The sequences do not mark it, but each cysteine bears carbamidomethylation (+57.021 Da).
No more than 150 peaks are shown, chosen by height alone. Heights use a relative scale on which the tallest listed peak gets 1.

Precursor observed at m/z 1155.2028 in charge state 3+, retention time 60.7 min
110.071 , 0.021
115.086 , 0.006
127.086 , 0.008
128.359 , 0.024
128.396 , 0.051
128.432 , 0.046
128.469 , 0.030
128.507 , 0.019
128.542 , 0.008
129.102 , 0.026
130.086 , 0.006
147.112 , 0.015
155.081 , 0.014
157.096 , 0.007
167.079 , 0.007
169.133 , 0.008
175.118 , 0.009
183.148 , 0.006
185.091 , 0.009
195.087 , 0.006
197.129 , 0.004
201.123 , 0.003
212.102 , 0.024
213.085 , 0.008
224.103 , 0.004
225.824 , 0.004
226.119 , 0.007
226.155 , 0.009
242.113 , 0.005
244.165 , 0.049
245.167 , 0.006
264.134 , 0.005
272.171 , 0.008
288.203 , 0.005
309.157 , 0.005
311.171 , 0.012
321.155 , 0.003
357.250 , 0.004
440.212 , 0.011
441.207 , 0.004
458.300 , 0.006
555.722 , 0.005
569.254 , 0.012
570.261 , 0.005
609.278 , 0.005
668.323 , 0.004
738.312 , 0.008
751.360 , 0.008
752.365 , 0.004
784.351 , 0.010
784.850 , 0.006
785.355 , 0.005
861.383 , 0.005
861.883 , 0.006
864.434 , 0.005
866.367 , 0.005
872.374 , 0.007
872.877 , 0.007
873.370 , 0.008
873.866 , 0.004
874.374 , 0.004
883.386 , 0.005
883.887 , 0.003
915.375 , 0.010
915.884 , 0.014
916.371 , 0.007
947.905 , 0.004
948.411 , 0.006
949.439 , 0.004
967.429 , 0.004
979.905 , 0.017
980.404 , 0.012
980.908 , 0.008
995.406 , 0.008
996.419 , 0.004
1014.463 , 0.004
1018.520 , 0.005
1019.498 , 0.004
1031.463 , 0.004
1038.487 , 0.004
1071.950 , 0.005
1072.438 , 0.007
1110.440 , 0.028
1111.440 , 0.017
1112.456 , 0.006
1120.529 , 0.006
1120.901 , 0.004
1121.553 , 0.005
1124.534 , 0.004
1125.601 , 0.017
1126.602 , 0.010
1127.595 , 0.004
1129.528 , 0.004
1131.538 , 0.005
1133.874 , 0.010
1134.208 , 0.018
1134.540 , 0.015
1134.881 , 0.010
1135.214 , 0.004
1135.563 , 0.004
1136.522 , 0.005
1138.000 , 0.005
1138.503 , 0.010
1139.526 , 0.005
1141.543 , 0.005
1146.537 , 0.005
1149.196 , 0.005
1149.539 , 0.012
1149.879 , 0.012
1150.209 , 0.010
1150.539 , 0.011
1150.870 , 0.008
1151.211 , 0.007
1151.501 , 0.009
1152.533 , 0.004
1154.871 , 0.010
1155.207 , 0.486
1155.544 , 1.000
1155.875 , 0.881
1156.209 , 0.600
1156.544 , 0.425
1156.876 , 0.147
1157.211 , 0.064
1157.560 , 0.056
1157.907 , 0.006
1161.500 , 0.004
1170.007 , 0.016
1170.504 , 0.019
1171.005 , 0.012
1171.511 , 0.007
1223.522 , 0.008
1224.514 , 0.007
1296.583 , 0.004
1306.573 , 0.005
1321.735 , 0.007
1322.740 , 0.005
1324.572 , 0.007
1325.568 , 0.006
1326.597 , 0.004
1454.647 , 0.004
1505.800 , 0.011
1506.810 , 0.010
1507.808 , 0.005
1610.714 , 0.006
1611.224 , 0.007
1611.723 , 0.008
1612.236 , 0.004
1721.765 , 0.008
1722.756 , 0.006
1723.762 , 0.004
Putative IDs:
* GHREEEQEDLTKDM[+15.9949]DEPSPVPNVEEVTLPK - secure, 99%
Mods: oxidation on M14
Chemical formula: C145H231N39O57S
Observed mass: 3462.587 Da
Stretches of unproven order: G1-H2, R3-E5, K12-D13, M14-D15, P17-S18, P19-V20, P21-V26
Annotation:
  1155.544 parent³⁺+i
  1155.875 parent³⁺+2i
  1156.209 parent³⁺+3i
  1155.207 parent³⁺
  244.165 y2
  1110.440 b9
  129.102 y1-H2O
  110.071 imm H
  1170.504 b20²⁺+i
  1134.208 parent-CH4SO³⁺+i
  979.905 b16²⁺
  1125.601 y10
  1111.440 b9+i
  1170.007 b20²⁺
  1134.540 parent-CH4SO³⁺+2i
  147.112 y1
  915.884 b15²⁺+i
  1149.539 parent-NH3³⁺
  569.254 int. PNVEE
  311.171 int. VPN
  980.404 b16²⁺+i
  1149.879 parent-NH3³⁺+i
  1171.005 b20²⁺+2i
  1505.800 y14
  1150.539 parent-NH3³⁺+3i
  440.212 int. PNVE
  784.351 b13²⁺
  1126.602 y10+i
  1134.881 parent-CH4SO³⁺+3i
  1133.874 parent-CH4SO³⁺
  1150.209 parent-NH3³⁺+2i
  915.375 b15²⁺
  1506.810 y14+i
  226.155 y2-H2O
  1223.522 b10
  738.312 b6
  995.406 b8
  1611.723 b28²⁺+2i
  980.908 b16²⁺+2i
  1324.572 b11
  1321.735 y12
  1611.224 b28²⁺+i
  1171.511 b20²⁺+3i
  195.087 b2
  1325.568 b11+i
  245.167 y2+i
  130.086 y1-NH3
  1610.714 b28²⁺
  458.300 y4
  784.850 b13²⁺+i
  1306.573 b11-H2O
  555.722 b9²⁺
  1149.196 parent-H2O³⁺
  609.278 b5
  866.367 b7
  570.261 int. PNVEE+i
  785.355 b13²⁺+2i
  1071.950 b18²⁺
  1507.808 y14+2i
  1322.740 y12+i
  357.250 y3
  668.323 int. PNVEEV
  1296.583 a11
  1612.236 b28²⁺+3i
  1161.500 b20-NH3²⁺

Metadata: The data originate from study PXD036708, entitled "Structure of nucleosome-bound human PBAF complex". The sample comes from Homo sapiens. Structural study of the recombinant 13-subunit human PBAF chromatin remodeling complex bound to an in vitro acetylated nucleosome in the ADP-BeF3 state. Cross-linking mass spectrometry of the PBAF-nucleosome complex supported cryo-EM model building; the three runs are repeat injections of one cross-linked sample. The protease used was trypsin. Acquisition: HCD on Q Exactive.